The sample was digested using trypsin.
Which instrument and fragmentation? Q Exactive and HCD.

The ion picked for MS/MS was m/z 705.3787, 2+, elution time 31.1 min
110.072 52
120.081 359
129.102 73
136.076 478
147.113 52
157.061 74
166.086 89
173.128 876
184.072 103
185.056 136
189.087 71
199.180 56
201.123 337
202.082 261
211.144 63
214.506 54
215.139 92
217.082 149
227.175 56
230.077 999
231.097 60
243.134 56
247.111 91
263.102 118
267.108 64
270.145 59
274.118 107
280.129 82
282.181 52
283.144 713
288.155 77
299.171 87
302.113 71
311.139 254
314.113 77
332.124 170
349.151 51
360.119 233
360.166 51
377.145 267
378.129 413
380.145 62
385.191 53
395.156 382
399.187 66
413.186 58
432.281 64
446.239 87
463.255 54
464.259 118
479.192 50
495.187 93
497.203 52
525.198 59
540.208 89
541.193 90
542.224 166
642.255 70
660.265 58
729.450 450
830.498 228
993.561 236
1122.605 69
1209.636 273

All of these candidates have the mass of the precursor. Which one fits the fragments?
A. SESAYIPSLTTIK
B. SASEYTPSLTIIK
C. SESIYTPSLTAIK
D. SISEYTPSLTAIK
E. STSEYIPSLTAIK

D, which is SISEYTPSLTAIK. How many b and y ions match? 2 for A, 1 for B, 6 for C, 9 for D and 4 for E.

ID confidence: very strong
Matched peaks: [(147.113, "y1 +K"), (432.281, "y4 +TAI"), (729.450, "y7 +PSL"), (830.498, "y8 +T"), (993.561, "y9 +Y"), (1122.605, "y10 +E"), (1209.636, "y11 +S"), (201.123, "b2 +SI"), (288.155, "b3 +S"), (129.102, "y1-H2O"), (270.145, "b3-H2O"), (399.187, "b4-H2O"), (173.128, "a2"), (380.145, "internal SEY"), (136.076, "imm(Y)")]